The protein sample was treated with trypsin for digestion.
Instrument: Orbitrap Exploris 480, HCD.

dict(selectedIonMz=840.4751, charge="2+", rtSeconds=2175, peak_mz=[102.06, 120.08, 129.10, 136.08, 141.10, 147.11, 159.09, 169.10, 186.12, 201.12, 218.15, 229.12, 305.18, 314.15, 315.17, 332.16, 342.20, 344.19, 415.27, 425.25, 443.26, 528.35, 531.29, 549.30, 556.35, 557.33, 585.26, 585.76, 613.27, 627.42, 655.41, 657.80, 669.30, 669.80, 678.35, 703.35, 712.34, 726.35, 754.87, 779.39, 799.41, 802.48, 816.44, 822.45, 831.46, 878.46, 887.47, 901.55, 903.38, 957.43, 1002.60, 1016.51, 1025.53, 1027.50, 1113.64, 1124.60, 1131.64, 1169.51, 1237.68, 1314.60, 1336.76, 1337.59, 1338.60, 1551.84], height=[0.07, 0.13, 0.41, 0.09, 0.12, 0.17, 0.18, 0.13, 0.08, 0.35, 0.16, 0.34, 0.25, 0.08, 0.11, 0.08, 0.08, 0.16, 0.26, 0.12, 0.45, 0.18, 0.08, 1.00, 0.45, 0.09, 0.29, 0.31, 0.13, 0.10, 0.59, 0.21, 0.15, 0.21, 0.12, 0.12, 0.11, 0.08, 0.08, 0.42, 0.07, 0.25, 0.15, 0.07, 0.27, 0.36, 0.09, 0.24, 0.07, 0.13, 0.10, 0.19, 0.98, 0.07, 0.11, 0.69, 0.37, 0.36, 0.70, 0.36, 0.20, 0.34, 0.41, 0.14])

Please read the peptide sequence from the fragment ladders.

Precursor record: m/z 840.4751 | charge 2+ | neutral mass 1678.936 Da.

The y series goes from the C-terminus, and its starting value is water plus a proton (19.018):
y1 147.11: +128.09 = K
y2 218.15: +71.04 = A
y3 305.18: +87.03 = S
y5 549.30: +244.12 = a gap that fits F + P, or L/I + M (order open)
y6 678.35: +129.05 = E
y7 779.39: +101.04 = T
y8 878.46: +99.07 = V
y9 1025.53: +147.07 = F
y10 1124.60: +99.07 = V
y11 1237.68: +113.08 = L/I
y12 1336.76: +99.08 = V
y 1551.84: +215.08 = a gap that fits N + T, or Q + S (order open)
Last y ion to MH+: 128.10 = K

Start at 1.007 (a proton) and follow the b series from the N-terminus:
b2 186.12: +185.11 = a gap that fits G + K (order open)
b4 344.19: +158.07 = a gap that fits A + S, or G + T (order open)
b5 443.26: +99.07 = V
b6 556.35: +113.09 = L/I
b7 655.41: +99.06 = V
b8 802.48: +147.07 = F
b9 901.55: +99.07 = V
b10 1002.60: +101.05 = T
b11 1131.64: +129.04 = E

Joining the ladders at b 186.12 and y 1551.84: 57.01 = G

Reading, N- to C-terminus: KG{158.07}VLVFVTE{244.12}SAK (unresolved stretches are given as masses). Read L as L or I.

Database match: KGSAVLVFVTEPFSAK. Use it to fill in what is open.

158.07 = SA (calculated 158.069)
244.12 = PF (calculated 244.121)
Its calculated mass is 1678.929 Da, and the precursor gives 1678.936.

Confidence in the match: 0.99
Fragment annotation:
y5	549.30
y9	1025.53
y11	1237.68
y10	1124.60
b7	655.41
b5	443.26
b6	556.35
y7	779.39
y1-H2O	129.10
b11	1131.64
y8	878.46
y2-NH3	201.12
a5	415.27
b8	802.48
y3	305.18
b9	901.55
y12	1336.76
a6	528.35
y1	147.11
y2	218.15
b4	344.19
y15	1551.84
immonium F	120.08
b2-NH3	169.10
y6	678.35
b5-H2O	425.25
b11-H2O	1113.64
internal-GSAV	315.17
b10	1002.60
a7	627.42
internal-PFS	332.16
b2	186.12
y5-H2O	531.29
immonium E	102.06
Probably mixed in: DILPAPDNMVSMYGR [z=2] - b2 229.12, b3 342.20, y5 613.27, y6 712.34, y8 957.43, y10 1169.51